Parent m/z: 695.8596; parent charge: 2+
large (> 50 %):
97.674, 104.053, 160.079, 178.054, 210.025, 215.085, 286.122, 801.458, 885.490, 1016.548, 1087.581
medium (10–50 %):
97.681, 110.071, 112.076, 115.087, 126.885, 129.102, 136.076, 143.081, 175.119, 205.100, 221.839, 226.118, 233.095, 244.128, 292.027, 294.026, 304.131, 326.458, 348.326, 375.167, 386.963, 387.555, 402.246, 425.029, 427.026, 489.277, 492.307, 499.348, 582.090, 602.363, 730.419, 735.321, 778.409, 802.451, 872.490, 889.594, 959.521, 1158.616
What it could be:
1. MTAAGSAAQLSQVR (prob. 99%)
PTMs: none
Calculated monoisotopic mass: 1389.7034 Da
Error: +0.9 ppm
Cleavages seen: 11 of 13
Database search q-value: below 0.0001
Source protein: Uncharacterized protein (LtaPh_1812100, A0A640KK55)
Position in protein: 332-345
Taxon: Leishmania tarentolae
Neutral mass: 1389.705 Da
Order not shown by the fragments: M1-T2, Q12-V13
Peak identities: {"y10": 1016.548, "b3-H2O": 286.122, "b2-H2O": 215.085, "y7": 801.458, "immonium M": 104.053, "y11": 1087.581, "y1": 175.119, "a2": 205.100, "y4": 489.277, "b2": 233.095, "y8": 872.490, "y9": 959.521, "y5": 602.363, "b3": 304.131, "y6": 730.419, "y12": 1158.616, "y3": 402.246, "internal AA-CO": 115.087, "internal TAA": 244.128, "internal AA": 143.081, "b4": 375.167, "internal TAA-H2O": 226.118}

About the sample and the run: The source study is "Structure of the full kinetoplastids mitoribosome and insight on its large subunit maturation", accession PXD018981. The study covers Leishmania tarentolae and Trypanosoma cruzi cruzi. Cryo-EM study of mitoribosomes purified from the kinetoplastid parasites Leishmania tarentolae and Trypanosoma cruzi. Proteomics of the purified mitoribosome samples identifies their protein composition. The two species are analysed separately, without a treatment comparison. Digestion protease: trypsin. Instrument used: Q Exactive. Fragmentation used: HCD.